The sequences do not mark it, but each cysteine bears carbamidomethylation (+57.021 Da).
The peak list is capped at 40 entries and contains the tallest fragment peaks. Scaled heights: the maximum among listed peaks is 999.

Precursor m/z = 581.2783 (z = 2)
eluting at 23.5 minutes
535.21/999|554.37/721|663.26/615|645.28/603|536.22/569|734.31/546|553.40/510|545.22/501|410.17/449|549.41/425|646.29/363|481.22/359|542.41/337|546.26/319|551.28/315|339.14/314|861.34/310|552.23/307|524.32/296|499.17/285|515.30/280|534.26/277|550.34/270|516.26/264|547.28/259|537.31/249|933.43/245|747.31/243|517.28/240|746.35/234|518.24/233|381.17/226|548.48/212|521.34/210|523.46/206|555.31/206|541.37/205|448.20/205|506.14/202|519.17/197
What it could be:
* EINAAQSSGER: secure, 99%
Mods: none
Molecular formula: C45H76N16O20
Bonds covered: 4 of 10
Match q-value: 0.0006
Source protein: Ubiquitin-like 1-activating enzyme E1A (TCDM_00193, V5BCZ7)
Location: 209-219
Protein's organism: Trypanosoma cruzi
Neutral mass: 1160.542 Da
Stretches of unproven order: E1-A4, S8-R11
Fragment ions: 448.20 is y4 | 535.21 is y5 | 663.26 is y6 | 734.31 is y7 | 499.17 is b5 | 339.14 is b3-H2O | 410.17 is b4-H2O | 481.22 is b5-H2O

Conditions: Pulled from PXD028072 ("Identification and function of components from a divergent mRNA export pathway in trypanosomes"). In terms of species, the sample is from Trypanosoma cruzi Dm28c. Sample conditions: strain: Dm28c; genotype: wild type. Proteolytic enzyme: trypsin. Source instrument: LTQ Orbitrap XL ETD. Fragment masses are of low resolution, good to about 0.5 m/z.